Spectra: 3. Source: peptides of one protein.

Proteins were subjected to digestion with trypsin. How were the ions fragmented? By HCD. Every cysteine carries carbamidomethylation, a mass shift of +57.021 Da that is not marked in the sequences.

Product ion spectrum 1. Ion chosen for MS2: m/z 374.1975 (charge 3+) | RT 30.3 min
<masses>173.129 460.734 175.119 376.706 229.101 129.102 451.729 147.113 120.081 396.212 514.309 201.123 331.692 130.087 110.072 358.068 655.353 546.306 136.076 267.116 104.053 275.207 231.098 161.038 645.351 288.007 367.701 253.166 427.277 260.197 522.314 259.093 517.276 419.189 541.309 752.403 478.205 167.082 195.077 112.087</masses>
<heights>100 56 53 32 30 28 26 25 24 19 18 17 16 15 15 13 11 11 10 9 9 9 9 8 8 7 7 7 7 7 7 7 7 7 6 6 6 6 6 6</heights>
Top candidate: SLEEMSLRR
Match probability: 99%
Peak annotations: 175.119 y1; 331.692 y5++; 396.212 y6++; 460.734 y7++; 517.276 y8++; 201.123 b2; 427.277 y3-NH3; 514.309 y4-NH3; 645.351 y5-NH3; 451.729 y7-H2O++; 173.129 a2; 231.098 internal-EE-CO; 259.093 internal-EE; 104.053 Imm-M; 112.087 Imm-R-NH3

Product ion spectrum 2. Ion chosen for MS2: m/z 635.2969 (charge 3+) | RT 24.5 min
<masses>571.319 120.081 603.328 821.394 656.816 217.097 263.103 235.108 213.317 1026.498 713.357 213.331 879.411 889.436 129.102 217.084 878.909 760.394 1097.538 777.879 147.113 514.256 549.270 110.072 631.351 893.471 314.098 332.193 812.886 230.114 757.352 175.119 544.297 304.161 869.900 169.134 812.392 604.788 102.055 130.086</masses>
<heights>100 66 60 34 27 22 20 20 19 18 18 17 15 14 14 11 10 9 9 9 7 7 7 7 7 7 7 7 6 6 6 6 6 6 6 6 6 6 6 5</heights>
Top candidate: FDSELSQAHEEAQREK
Match probability: 99%
Peak annotations: 147.113 y1; 631.351 y5; 760.394 y6; 889.436 y7; 1026.498 y8; 1097.538 y9; 549.270 y9++; 656.816 y11++; 713.357 y12++; 777.879 y13++; 821.394 y14++; 878.909 y15++; 263.103 b2; 129.102 y1-H2O; 130.086 y1-NH3; 604.788 y10-NH3++; 812.392 y14-H2O++; 812.886 y14-NH3++; 869.900 y15-H2O++; 235.108 a2; 217.084 internal-SE; 102.055 Imm-E; 110.072 Imm-H; 120.081 Imm-F; 879.411 y15++ iso1

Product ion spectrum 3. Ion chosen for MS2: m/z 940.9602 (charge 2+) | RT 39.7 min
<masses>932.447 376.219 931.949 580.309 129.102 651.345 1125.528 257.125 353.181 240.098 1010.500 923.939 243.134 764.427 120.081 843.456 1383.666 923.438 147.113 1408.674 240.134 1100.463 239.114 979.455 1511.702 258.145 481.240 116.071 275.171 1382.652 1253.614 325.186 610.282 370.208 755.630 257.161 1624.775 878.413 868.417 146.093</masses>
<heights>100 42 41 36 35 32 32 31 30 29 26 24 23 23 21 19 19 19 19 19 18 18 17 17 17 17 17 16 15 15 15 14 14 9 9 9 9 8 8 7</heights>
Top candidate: QQLEEKDMDIAGFTQK
Match probability: 99%
Peak annotations: 147.113 y1; 275.171 y2; 376.219 y3; 580.309 y5; 651.345 y6; 764.427 y7; 1010.500 y9; 1125.528 y10; 1253.614 y11; 1382.652 y12; 1511.702 y13; 1624.775 y14; 257.125 b2; 370.208 b3; 129.102 y1-H2O; 257.161 y2-H2O; 258.145 y2-NH3; 868.417 y15-NH3++; 239.114 b2-H2O; 240.098 b2-NH3; 353.181 b3-NH3; 481.240 b4-H2O; 610.282 b5-H2O; 1100.463 b9-NH3; 931.949 parent-H2O++; 932.447 parent-NH3++; 243.134 internal-LE; 120.081 Imm-F; 1383.666 y12 iso1

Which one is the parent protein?
Unconventional myosin-XVIIIa (MYO18A, Q92614, Homo sapiens).